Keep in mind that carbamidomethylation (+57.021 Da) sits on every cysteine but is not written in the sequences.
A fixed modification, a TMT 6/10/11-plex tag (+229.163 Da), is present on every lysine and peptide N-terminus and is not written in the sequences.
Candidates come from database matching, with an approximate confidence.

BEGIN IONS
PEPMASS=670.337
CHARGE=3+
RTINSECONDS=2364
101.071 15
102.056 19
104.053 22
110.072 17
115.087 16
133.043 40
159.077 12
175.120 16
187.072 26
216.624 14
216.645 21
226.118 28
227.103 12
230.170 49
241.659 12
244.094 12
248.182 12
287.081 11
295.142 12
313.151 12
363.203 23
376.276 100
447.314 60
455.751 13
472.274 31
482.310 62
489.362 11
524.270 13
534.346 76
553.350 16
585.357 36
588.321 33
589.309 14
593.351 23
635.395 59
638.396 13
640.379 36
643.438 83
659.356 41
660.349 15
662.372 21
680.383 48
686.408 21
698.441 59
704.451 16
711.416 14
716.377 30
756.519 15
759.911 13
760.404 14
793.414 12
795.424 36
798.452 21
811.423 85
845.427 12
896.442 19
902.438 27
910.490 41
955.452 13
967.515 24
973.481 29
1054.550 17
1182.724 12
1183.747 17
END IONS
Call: SYLSMVGSCCTSAK - 0.99
Molecular formula: C78[13C]8H143N19[15N]2O27S3
Theoretical neutral mass: 2007.9834 Da
Matched intensity: 41%
Protein match: Vitamin D-binding protein (Gc, P04276)
Measured neutral mass: 2007.989 Da
Order taken from the database: S1-L3
Fragment annotation:
y1 376.28
y2 447.31
y3 534.35
y4 635.40
y5 795.42
y6 955.45
b3 593.35
b4 680.38
b5 811.42
b6 910.49
b7 967.52
b8 1054.55
b4-H2O 662.37
b5-H2O 793.41
imm M 104.05
imm C(cam) 133.04
tag ion 230.17

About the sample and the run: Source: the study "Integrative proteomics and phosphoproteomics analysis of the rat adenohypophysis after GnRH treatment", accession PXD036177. Organism(s): Rattus norvegicus. The peptides come from proteins digested with trypsin. The mass spectrometer used was Q Exactive HF, with HCD as the fragmentation method.